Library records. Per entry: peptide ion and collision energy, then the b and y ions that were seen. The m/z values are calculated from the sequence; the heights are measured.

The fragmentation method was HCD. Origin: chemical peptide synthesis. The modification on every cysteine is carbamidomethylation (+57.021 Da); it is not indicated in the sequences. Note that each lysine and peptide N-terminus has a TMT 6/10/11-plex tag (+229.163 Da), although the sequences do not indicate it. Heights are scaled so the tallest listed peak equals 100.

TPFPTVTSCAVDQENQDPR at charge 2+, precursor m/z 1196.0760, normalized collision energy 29
175.119 5 y1
272.172 100 y2
331.218 22 b1
575.339 11 b3
629.300 3 y5
773.440 2 b5
872.508 5 b6
886.401 11 y7
908.910 3 y16²⁺
973.556 3 b7
1001.428 2 y8
1030.971 3 y18²⁺
1171.534 1 y10
1220.618 1 b9
1291.655 2 b10
1390.724 2 b11
1418.596 4 y12
1505.751 6 b12
1519.644 4 y13
1618.713 1 y14
1719.760 1 y15
1762.852 1 b14
1816.813 5 y16

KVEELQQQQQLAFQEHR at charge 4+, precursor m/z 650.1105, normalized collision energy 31
175.119 8 y1
312.178 12 y2
343.752 1 b2²⁺
358.677 7 y5²⁺
394.196 8 y6²⁺
408.273 4 b3²⁺
441.220 7 y3
450.738 5 y7²⁺
472.794 25 b4²⁺
514.767 1 y8²⁺
529.337 55 b5²⁺
569.279 14 y4
578.797 1 y9²⁺
593.366 100 b6²⁺
657.395 69 b7²⁺
716.347 38 y5
721.424 49 b8²⁺
785.454 28 b9²⁺
787.385 64 y6
849.483 24 b10²⁺
900.469 40 y7
906.025 4 b11²⁺
941.544 5 b12²⁺
944.582 1 b4
1028.527 26 y8
1057.666 2 b5
1156.586 12 y9
1185.724 3 b6
1284.644 2 y10
1313.783 1 b7

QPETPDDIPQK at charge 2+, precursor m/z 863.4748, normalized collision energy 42
358.229 100 b1
376.276 50 y1
455.282 4 b2
504.334 11 y2
584.324 18 b3
601.387 96 y3
685.372 9 b4
714.471 13 y4
829.498 3 y5
897.452 2 b6
1012.478 11 b7
1041.578 4 y7

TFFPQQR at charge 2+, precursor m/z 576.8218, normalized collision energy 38
175.119 59 y1
303.178 8 y2
331.218 36 b1
431.236 2 y3
478.286 71 b2
528.289 33 y4
625.355 100 b3
675.357 13 y5
722.407 2 b4
822.426 20 y6
850.466 14 b5

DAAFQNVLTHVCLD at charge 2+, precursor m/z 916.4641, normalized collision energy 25
345.197 6 b1
407.159 5 y3
416.234 2 b2
487.271 4 b3
506.228 3 y4
634.340 4 b4
643.287 21 y5
663.854 52 b10²⁺
713.388 100 b11²⁺
744.334 15 y6
762.398 4 b5
793.403 70 b12²⁺
849.945 63 b13²⁺
857.419 8 y7
876.441 6 b6
956.487 2 y8
975.510 15 b7
1070.530 2 y9
1088.594 21 b8
1189.641 22 b9
1326.700 4 b10
1345.657 2 y11
1425.769 3 b11
1487.731 3 y13

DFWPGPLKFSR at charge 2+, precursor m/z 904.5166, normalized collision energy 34
175.119 15 y1
262.151 5 y2
345.197 78 b1
409.219 5 y3
492.266 92 b2
565.848 48 y8²⁺
658.887 14 y9²⁺
678.345 90 b3
700.411 3 b8²⁺
732.422 32 y10²⁺
766.477 3 y4
773.945 5 b9²⁺
775.398 4 b4
817.461 6 b10²⁺
832.419 5 b5
976.614 7 y6
1033.636 13 y7
1130.688 100 y8
1316.768 13 y9
1463.836 12 y10

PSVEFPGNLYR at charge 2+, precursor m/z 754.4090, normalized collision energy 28
175.119 80 y1
338.182 7 y2
414.255 33 b2
451.266 5 y3
513.323 34 b3
565.309 3 y4
642.366 90 b4
719.383 44 y6
789.434 100 b5
866.452 66 y7
943.509 8 b7
995.495 29 y8
1057.552 20 b8
1094.563 11 y9
1170.636 18 b9
1181.595 10 y10
1333.699 17 b10

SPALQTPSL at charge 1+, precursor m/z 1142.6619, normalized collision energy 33
219.134 2 y2
316.187 15 y3
317.202 43 b1
414.255 1 b2
417.234 8 y4
485.292 44 b3
545.293 1 y5
598.376 61 b4
726.435 100 b5
826.467 13 y8
827.482 76 b6
1011.567 4 b8

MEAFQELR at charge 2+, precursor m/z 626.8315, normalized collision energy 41
175.119 93 y1
288.203 88 y2
361.211 24 b1
382.208 5 y6²⁺
417.246 6 y3
490.253 59 b2
545.304 5 y4
561.290 100 b3
692.373 8 y5
708.359 59 b4
763.410 29 y6
836.417 38 b5
892.452 16 y7
965.460 23 b6

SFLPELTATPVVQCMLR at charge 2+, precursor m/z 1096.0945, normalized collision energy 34
175.119 7 y1
317.202 22 b1
464.271 63 b2
577.355 100 b3
579.274 2 y4
707.333 5 y5
803.450 15 b5
916.534 12 b6
1002.522 20 y8
1017.582 5 b7
1088.619 5 b8
1103.570 5 y9
1174.607 12 y10
1189.667 12 b9
1275.655 17 y11
1388.739 10 y12
1614.834 37 y14

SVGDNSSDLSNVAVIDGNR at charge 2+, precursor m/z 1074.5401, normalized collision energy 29
175.119 12 y1
317.202 19 b1
346.183 100 y3
416.271 15 b2
461.210 8 y4
473.292 3 b3
574.294 14 y5
588.319 49 b4
673.363 8 y6
702.362 6 b5
744.400 14 y7
789.394 4 b6
843.468 6 y8
957.511 4 y9
991.453 38 b8
1044.543 14 y10
1104.537 9 b9
1157.627 32 y11
1191.569 7 b10
1305.612 9 b11
1359.686 8 y13
1404.680 16 b12
1446.718 8 y14
1475.718 11 b13
1560.761 29 y15
1574.786 13 b14
1687.870 5 b15
1732.810 14 y17
1802.897 28 b16
1831.878 6 y18

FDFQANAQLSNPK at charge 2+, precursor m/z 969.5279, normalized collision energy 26
376.276 11 y1
377.239 11 b1
473.328 100 y2
492.266 40 b2
587.371 19 y3
639.334 13 b3
674.403 28 y4
767.393 19 b4
787.488 16 y5
838.430 12 b5
915.546 11 y6
952.473 17 b6
986.583 11 y7
1023.510 12 b7
1100.626 10 y8
1151.568 12 b8
1171.663 10 y9
1264.652 11 b9
1299.722 4 y10
1351.684 6 b10
1446.790 7 y11
1465.727 15 b11

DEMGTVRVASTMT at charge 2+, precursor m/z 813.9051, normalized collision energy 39
120.066 7 y1
251.106 14 y2
345.197 100 b1
474.240 67 b2
509.763 33 b7²⁺
577.289 8 y11²⁺
594.816 6 b9²⁺
605.280 26 b3
638.332 10 b10²⁺
662.302 41 b4
688.856 9 b11²⁺
754.376 12 b12²⁺
763.349 95 b5
765.392 7 y7
862.418 28 b6
864.461 6 y8
1022.530 7 y10
1153.570 12 y11
1282.613 22 y12

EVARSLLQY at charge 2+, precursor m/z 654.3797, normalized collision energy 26
310.140 10 y2
343.213 7 b4²⁺
359.213 18 b1
386.729 5 b5²⁺
423.224 5 y3
443.271 7 b6²⁺
458.281 6 b2
499.813 19 b7²⁺
529.318 6 b3
563.843 100 b8²⁺
850.478 9 y7
949.547 23 y8
998.620 18 b7